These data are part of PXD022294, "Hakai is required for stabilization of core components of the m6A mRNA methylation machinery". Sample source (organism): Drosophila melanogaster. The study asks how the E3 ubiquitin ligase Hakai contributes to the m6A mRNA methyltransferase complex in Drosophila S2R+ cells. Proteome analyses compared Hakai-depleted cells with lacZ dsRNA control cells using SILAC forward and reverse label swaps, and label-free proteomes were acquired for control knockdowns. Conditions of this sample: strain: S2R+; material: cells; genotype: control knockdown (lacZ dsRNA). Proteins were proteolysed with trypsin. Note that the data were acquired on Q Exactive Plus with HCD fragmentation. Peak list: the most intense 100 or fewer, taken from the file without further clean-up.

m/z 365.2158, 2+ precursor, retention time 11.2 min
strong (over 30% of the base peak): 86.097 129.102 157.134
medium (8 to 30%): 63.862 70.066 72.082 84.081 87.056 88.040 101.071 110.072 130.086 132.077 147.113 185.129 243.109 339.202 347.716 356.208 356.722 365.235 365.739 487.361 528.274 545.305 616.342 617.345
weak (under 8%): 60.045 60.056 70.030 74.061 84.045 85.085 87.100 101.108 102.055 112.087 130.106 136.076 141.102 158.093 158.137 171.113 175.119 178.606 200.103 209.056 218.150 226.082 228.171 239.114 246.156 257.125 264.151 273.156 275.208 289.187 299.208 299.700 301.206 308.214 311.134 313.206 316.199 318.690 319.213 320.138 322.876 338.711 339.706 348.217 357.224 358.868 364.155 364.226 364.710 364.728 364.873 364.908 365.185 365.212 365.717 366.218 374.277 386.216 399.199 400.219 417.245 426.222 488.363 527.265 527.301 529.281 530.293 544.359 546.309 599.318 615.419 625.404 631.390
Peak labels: 84.045 (imm(Q-NH3)); 84.081 (imm(K-NH3)); 85.085 (imm(K-NH3) iso1); 86.097 (imm(L/I)); 87.100 (imm(L/I) iso1); 101.071 (imm(Q)); 101.108 (imm(K)); 129.102 (y1-H2O); 130.086 (y1-NH3); 130.106 (y1-H2O iso1); 147.113 (y1); 157.134 (a2); 158.137 (a2 iso1); 185.129 (b2); 218.150 (y2); 273.156 (y5^2+); 289.187 (y3); 356.208 (p-H2O^2+); 399.199 (internal AQQA); 400.219 (y4-NH3); 417.245 (y4); 528.274 (y5-NH3); 529.281 (y5-NH3 iso1); 545.305 (y5); 546.309 (y5 iso1); 599.318 (y6-NH3); 616.342 (y6); 617.345 (y6 iso1)
Best candidate: LAQQAAK
Reliability: 0.99
Theoretical neutral mass: 728.4181 Da
Precursor error: -1.4 ppm
Explained intensity: 48%
Backbone bonds with an ion: 6 of 6
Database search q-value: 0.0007
Observed mass: 728.417 Da
Order taken from the database: none